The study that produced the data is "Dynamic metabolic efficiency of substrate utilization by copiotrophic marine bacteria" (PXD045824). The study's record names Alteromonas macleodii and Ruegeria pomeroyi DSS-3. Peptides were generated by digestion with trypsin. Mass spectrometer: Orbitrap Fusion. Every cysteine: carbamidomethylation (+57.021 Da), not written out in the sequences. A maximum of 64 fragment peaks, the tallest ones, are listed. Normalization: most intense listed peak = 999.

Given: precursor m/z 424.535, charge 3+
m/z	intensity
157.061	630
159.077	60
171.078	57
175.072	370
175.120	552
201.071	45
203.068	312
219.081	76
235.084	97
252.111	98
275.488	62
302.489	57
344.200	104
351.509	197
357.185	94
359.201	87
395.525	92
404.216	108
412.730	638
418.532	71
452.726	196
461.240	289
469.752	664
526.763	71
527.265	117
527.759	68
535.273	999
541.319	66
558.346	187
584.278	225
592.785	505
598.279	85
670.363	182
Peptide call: SDMNHEINRR
Conf.: near certain
Modified residues: none | Elemental formula: C49H82N20O18S | Theoretical neutral mass: 1270.5837 Da | Share of listed intensity explained: 75% | Bonds covered: 7 of 9 | From protein: Mechanosensitive ion channel family protein (SPO1922, Q5LS48) | Location: 746-755 | Protein's organism: Ruegeria pomeroyi | Residues whose order the peaks leave open: I7-R9
Labelled peaks:
175.120: y1
558.346: y4
344.200: y5++
412.730: y6++
469.752: y7++
535.273: y8++
357.185: y8+++
592.785: y9++
395.525: y9+++
203.068: b2
541.319: y4-NH3
670.363: y5-NH3
404.216: y6-NH3++
461.240: y7-NH3++
526.763: y8-NH3++
584.278: y9-NH3++
175.072: a2
418.532: prec-H2O+++
252.111: int. NH